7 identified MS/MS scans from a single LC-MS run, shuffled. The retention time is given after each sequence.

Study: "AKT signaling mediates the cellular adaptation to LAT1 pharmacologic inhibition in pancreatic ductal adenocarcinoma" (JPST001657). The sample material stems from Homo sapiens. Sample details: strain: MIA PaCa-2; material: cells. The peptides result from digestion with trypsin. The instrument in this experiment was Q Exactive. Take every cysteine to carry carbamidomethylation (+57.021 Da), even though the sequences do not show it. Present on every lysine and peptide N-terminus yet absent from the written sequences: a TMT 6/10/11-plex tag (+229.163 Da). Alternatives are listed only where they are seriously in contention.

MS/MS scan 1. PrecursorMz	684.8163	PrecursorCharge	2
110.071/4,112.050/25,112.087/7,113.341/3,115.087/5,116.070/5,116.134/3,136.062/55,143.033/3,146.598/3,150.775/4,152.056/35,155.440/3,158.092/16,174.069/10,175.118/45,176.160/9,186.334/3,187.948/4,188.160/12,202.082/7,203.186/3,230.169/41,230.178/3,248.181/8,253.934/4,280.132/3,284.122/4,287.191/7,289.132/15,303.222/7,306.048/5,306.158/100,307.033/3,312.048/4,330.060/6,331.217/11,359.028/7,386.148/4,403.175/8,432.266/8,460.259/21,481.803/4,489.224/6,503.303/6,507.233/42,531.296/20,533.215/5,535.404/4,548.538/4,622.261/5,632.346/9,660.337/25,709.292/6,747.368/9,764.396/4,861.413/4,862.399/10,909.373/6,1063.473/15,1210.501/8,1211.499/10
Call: TEAESN[Deamidated]SNMR (good)
Peak assignments: y1 175.12; y2 306.16; y4 507.23; y5 622.26; y6 709.29; y8 909.37; b1 331.22; b2 460.26; b3 531.30; b4 660.34; b5 747.37; b6 862.40; b8 1063.47; y1-NH3 158.09; y2-NH3 289.13; y3-NH3 403.18; y4-H2O 489.22; a1 303.22; a2 432.27; a3 503.30; a4 632.35; int SN 202.08; imm. R-NH3 112.09; cleaved tag 230.17
tR = 39.5 min

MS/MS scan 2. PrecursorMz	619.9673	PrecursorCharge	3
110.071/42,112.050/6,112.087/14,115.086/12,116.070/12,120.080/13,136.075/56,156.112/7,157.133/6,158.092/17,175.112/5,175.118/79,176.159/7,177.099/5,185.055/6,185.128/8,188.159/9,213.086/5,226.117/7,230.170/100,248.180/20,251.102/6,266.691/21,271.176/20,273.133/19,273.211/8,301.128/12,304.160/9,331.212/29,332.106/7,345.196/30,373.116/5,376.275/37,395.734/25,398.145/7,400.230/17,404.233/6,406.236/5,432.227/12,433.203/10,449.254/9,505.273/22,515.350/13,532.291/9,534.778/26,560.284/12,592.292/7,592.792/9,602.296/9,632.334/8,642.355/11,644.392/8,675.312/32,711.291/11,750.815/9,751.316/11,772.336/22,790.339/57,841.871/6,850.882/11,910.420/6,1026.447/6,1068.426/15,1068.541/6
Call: N[Deamidated]SQDDYDEERK (firm)
Peak assignments: y1 376.28; y2^2 266.69; y3^2 331.21; y4^2 395.73; y6 1068.54; y6^2 534.78; y7^2 592.29; b1 345.20; b2 432.23; b3 560.28; b4 675.31; b5 790.34; b7 1068.43; y2-NH3 515.35; y3-NH3 644.39; b5-H2O 772.34; a2 404.23; a3 532.29; imm. R-NH3 112.09; imm. Y 136.08; cleaved tag 230.17; y7^2 13C 592.79
tR = 52.8 min

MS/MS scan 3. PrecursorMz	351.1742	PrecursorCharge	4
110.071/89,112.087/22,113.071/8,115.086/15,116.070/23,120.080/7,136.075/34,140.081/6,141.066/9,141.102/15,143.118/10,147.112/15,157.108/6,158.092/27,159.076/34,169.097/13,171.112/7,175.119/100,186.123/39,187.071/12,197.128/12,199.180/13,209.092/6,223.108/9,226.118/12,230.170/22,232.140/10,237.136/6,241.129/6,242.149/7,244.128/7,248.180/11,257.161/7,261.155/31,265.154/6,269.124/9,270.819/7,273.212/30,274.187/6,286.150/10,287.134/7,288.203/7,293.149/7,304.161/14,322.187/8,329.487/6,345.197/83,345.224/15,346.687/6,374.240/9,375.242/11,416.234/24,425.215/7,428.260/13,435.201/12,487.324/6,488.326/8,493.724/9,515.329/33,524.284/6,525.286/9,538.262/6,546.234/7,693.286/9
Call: N[Deamidated]AHREEMER (firm)
Peak assignments: y1 175.12; y2 304.16; y3 435.20; y5 693.29; y7^2 493.72; y7^3 329.49; b1 345.20; b2 416.23; b4^3 237.14; y1-H2O 157.11; y1-NH3 158.09; y2-H2O 286.15; y2-NH3 287.13; y4-H2O 546.23; b4-NH3^2 346.69; imm. H 110.07; imm. R-NH3 112.09; cleaved tag 230.17
tR = 37.0 min

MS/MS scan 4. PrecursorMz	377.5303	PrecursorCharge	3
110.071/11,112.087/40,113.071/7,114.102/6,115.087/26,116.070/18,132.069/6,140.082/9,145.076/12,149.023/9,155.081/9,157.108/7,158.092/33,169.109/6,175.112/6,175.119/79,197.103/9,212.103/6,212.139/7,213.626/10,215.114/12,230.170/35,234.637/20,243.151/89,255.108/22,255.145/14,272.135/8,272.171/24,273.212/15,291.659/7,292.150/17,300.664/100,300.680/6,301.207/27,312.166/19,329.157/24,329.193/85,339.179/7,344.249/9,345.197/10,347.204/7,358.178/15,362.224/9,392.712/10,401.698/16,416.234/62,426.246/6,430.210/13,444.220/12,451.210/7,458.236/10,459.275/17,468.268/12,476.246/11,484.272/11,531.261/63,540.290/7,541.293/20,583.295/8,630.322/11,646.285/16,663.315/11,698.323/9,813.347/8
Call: ADDDRGPR (firm)
Peak assignments: y1 175.12; y2 272.17; y3 329.19; y4^2 243.15; y5^2 300.66; y6^2 358.18; b1 301.21; b2 416.23; b3 531.26; b4 646.29; b5^2 401.70; b6^2 430.21; y1-H2O 157.11; y1-NH3 158.09; y2-NH3 255.15; y3-NH3 312.17; y4-NH3 468.27; y4-NH3^2 234.64; y5-NH3 583.30; y5-H2O^2 291.66; y5-NH3^2 292.15; y6-NH3 698.32; y7-NH3 813.35; a1 273.21; int GP 155.08; int DR 272.14; int DRG 329.16; imm. R-NH3 112.09; cleaved tag 230.17
tR = 28.4 min

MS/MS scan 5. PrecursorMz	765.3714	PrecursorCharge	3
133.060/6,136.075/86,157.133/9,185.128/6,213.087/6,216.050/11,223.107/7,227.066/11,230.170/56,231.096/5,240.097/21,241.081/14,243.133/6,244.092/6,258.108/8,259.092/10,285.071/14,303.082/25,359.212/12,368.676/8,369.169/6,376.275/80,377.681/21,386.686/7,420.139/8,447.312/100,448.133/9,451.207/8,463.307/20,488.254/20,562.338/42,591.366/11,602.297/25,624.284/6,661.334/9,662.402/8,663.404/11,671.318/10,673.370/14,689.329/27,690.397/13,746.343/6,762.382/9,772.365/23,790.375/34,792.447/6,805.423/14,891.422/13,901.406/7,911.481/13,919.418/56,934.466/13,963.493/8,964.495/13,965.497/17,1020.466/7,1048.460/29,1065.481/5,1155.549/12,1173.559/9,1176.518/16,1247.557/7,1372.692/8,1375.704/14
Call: EENSTEEQALEDQN[Deamidated]AK (firm)
Peak assignments: y1 376.28; y2 447.31; y3 562.34; y4 690.40; y5 805.42; y6 934.47; b1 359.21; b2 488.25; b3 602.30; b4 689.33; b5 790.38; b6 919.42; b7 1048.46; b8 1176.52; b9 1247.56; y4-NH3 673.37; b4-H2O 671.32; b5-H2O 772.37; b6-H2O 901.41; a4 661.33; a5 762.38; a6 891.42; a7 1020.47; int AL-CO 157.13; int AL 185.13; int TE-H2O 213.09; int TE 231.10; int EQ-H2O 240.10; int EE-H2O 241.08; int LE 243.13; int EN 244.09; int EQ 258.11; int EE 259.09; cleaved tag 230.17
tR = 74.4 min

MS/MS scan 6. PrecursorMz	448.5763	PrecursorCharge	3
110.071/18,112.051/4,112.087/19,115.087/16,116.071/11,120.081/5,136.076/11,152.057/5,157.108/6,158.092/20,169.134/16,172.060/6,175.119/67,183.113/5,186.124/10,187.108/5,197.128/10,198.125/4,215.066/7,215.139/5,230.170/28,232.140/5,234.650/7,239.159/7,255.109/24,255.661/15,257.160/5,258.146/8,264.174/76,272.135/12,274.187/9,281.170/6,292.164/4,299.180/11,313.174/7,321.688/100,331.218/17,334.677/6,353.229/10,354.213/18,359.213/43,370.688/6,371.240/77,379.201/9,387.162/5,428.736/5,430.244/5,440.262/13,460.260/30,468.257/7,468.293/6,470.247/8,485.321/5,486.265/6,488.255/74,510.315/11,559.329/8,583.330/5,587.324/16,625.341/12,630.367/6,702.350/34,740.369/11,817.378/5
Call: EEVN[Deamidated]DRPVR (firm)
Peak assignments: y1 175.12; y2 274.19; y3 371.24; y3^2 186.12; y4^2 264.17; y5^2 321.69; y6^2 379.20; y7^2 428.74; b1 359.21; b2 488.26; b3 587.32; b4 702.35; b5 817.38; y1-H2O 157.11; y1-NH3 158.09; y2-NH3 257.16; y3-H2O 353.23; y3-NH3 354.21; y4-NH3 510.32; y4-NH3^2 255.66; y5-NH3 625.34; y5-NH3^2 313.17; y6-NH3 740.37; y6-NH3^2 370.69; b2-H2O 470.25; a1 331.22; a2 460.26; a3 559.33; int PV-CO 169.13; int PV 197.13; int DR 272.14; int N[Deamidated]DR 387.16; int DRPV 468.26; imm. R-NH3 112.09; cleaved tag 230.17
tR = 43.5 min

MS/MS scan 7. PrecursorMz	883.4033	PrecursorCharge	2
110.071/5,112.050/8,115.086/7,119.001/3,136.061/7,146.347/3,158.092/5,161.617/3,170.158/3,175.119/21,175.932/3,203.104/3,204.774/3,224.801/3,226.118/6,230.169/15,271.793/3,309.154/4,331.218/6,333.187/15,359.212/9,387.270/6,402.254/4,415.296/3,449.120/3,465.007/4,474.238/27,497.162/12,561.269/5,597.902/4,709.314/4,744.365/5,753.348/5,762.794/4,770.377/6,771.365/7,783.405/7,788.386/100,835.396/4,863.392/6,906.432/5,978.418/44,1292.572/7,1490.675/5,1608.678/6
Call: EN[Deamidated]SSSQDPQTEGTR (firm)
Peak assignments: y1 175.12; y3 333.19; y7 788.39; y12 1292.57; b1 359.21; b2 474.24; b3 561.27; b6 863.39; b7 978.42; y1-NH3 158.09; y7-H2O 770.38; y7-NH3 771.37; a1 331.22; a6 835.40; int PQ 226.12; cleaved tag 230.17
tR = 38.0 min